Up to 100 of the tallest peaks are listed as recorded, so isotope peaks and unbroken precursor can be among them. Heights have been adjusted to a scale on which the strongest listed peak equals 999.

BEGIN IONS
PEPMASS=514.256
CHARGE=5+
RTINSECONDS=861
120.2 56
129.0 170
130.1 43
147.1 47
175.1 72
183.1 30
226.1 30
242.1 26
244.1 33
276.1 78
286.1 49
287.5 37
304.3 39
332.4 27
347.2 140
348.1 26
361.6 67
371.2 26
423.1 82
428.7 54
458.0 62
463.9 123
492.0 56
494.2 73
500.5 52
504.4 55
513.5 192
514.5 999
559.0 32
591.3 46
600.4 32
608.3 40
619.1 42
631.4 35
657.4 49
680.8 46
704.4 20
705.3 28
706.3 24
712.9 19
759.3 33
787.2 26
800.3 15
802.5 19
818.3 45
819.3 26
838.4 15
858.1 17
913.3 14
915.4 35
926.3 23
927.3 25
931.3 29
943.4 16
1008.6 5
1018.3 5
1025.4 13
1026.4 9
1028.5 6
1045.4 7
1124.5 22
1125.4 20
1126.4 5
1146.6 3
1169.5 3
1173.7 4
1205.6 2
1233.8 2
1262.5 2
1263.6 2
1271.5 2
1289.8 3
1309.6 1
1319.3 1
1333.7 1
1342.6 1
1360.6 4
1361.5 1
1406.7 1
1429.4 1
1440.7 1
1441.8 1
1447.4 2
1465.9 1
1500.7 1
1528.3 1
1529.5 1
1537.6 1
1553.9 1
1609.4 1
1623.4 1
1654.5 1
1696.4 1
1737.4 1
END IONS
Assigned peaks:
  175.1 y1 +R
  276.1 y2 +T
  347.2 y3 +A
  494.2 y4 +F
  608.3 y5 +N
  361.6 y6++ +N
  286.1 b2 +ER
  423.1 b3 +H
  926.3 b8
  463.9 b8++
  1025.4 b9 +V
  1124.5 b10 +V
  631.4 b11++ +H
  1360.6 b12 +V
  680.8 b12++
  802.5 b14++ +KD
  838.4 b15++ +A
  559.0 b15+++
  704.4 y6-H2O
  705.3 y6-NH3
  1008.6 b9-NH3
  1028.5 b19-H2O++
  120.2 F immonium
  1026.4 b9 13C
  1361.5 b12 13C
Putative peptide: ERHPGSFDVVHVKDANGNNFATR (near certain)
Mods: none
Formula: C110H167N37O35
Monoisotopic mass: 2566.2425 Da
Neutral mass: 2566.244 Da
Residues whose order the peaks leave open: E1-R2, P4-D8, K13-D14, N16-G17

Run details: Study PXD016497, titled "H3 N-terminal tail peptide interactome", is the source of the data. Sample origin: Xenopus laevis. Conditions of this sample: material: egg extract; extract: biotinylated H3.3 N-terminal tail peptide pull-down, streptavidin beads. The proteins had been digested by trypsin. The instrument was Orbitrap Fusion, and the fragmentation method was HCD. Fragments were measured at unit resolution, so match them within 0.5 m/z.